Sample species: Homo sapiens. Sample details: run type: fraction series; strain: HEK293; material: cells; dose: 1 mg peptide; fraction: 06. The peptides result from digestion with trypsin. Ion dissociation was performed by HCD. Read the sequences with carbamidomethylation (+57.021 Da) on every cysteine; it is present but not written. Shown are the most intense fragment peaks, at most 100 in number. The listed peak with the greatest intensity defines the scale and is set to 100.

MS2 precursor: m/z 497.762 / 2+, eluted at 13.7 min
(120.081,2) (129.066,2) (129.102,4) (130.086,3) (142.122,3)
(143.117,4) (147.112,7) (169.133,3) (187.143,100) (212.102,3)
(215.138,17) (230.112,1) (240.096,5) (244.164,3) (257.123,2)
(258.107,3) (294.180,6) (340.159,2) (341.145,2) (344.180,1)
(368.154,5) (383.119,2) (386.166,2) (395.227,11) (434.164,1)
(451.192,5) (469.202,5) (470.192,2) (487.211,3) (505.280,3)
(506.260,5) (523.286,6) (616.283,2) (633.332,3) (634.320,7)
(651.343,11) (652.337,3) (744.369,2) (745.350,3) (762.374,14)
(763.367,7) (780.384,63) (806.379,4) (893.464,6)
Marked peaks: y1 +K 147.112; y2 +F 294.180; y3 +T 395.227; y4 +Q 523.286; y5 +Q 651.343; y6 +Q(+0.98) 780.384; y7 +L 893.464; b2 +TL 215.138; b3 +Q(+0.98) 344.180; y1-18 129.102; y1-17 130.086; y4-18 505.280; y4-17 506.260; y5-18 633.332; y5-17 634.320; y6-18 762.374; a2 187.143; int. QT-18 212.102; int. QT 230.112; int. QQ 257.123; int. Q(+0.98)Q 258.107; int. Q(+0.98)QQ 386.166; int. Q(+0.98)QQT 487.211; imm(F) 120.081
Best hit: TLQ(+0.98)QQTFK
Confidence: 0.99
Mods: deamidation on Q3
Explained intensity: 81%
Backbone bonds with an ion: 7 of 7
Measured neutral mass: 993.509 Da
Stretches of unproven order: none